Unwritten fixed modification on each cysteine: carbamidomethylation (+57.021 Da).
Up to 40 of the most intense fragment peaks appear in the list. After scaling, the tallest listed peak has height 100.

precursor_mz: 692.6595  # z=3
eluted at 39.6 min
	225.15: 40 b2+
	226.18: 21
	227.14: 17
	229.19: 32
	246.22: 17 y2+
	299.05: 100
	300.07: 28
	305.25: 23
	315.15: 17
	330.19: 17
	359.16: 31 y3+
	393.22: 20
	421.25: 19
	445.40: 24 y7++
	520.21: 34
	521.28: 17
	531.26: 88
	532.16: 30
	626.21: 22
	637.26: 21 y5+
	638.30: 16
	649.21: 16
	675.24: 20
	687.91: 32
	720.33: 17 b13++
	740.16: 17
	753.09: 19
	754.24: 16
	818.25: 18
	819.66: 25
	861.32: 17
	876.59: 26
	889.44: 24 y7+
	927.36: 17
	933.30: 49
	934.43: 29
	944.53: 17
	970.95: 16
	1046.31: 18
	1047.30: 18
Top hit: HSGGIFIDCSIHDYDIAR
Match confidence: 90%
Modifications: only the fixed ones
Elemental formula: C90H134N26O29S
Calculated monoisotopic mass: 2074.9531 Da
Error: +1.7 ppm
Cleavages seen: 5 of 17
Protein: scyllo-inositol 2-dehydrogenase (NAD(+)) (iolX, P40332)
Location: 168-185
Species: Bacillus subtilis
Precursor neutral mass: 2074.957 Da
Order not fixed by the main ion series: H1-S2, G3-I11, H12-D13, Y14-D15, A17-R18

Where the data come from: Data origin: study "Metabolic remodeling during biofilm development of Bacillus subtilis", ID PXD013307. Sampled organism(s): Bacillus subtilis subsp. subtilis NCIB 3610 = ATCC 6051 = DSM 10. Recorded for this sample: strain: NCIB 3610; material: pellicle biofilm cells; time: 28 h. Digest: trypsin. Fragmentation was carried out by HCD. Expect fragment mass errors of up to 0.5 m/z.